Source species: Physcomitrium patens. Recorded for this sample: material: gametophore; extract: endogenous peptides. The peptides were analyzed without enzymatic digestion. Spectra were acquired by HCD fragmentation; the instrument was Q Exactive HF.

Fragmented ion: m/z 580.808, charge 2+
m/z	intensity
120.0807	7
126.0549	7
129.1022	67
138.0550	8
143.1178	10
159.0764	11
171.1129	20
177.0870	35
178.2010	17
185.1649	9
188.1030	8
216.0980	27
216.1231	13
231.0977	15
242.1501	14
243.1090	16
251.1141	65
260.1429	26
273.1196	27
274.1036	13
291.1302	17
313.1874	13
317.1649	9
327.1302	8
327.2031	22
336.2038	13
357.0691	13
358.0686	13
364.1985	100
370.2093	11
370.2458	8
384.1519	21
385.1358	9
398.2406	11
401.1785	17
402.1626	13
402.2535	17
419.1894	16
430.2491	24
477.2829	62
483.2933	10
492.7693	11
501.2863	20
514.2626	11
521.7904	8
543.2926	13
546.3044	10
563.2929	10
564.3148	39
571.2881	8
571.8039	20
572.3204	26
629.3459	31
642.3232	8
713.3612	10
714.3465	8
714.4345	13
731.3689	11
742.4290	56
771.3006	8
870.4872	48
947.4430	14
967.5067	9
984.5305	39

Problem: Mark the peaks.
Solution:
m/z 177.0870: y2 +TG
m/z 291.1302: y3 +N
m/z 419.1894: y4 +Q
m/z 731.3689: y8
m/z 260.1429: b2 +MK
m/z 317.1649: b3 +G
m/z 430.2491: b4 +I
m/z 501.2863: b5 +A
m/z 572.3204: b6 +A
m/z 629.3459: b7 +G
m/z 742.4290: b8 +I
m/z 870.4872: b9 +Q
m/z 984.5305: b10 +N
m/z 492.7693: b10++
m/z 543.2926: b11++ +T
m/z 159.0764: y2-H2O
m/z 273.1196: y3-H2O
m/z 274.1036: y3-NH3
m/z 401.1785: y4-H2O
m/z 402.1626: y4-NH3
m/z 514.2626: y5-H2O
m/z 571.2881: y6-H2O
m/z 642.3232: y7-H2O
m/z 713.3612: y8-H2O
m/z 714.3465: y8-NH3
m/z 967.5067: b10-NH3
m/z 402.2535: a4
m/z 714.4345: a8
m/z 571.8039: precursor-H2O++
m/z 143.1178: int. GI-CO
m/z 171.1129: int. GI
m/z 188.1030: int. NT-CO
m/z 216.0980: int. NT
m/z 242.1501: int. IQ
m/z 243.1090: int. QN
m/z 313.1874: int. GIAA
m/z 370.2093: int. AGIQ
m/z 370.2458: int. KGIA

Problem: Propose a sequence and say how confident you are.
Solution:
1. MKGIAAGIQNTG: 99%

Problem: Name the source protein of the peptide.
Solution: phosphoenolpyruvate carboxylase (LOC112286857, A0A2K1K2T8), residues 959 to 970; it is shared, with other genes numbering 4.

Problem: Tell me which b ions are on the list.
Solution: b2, b3, b4, b5, b6, b7, b8, b9, b10 and b11.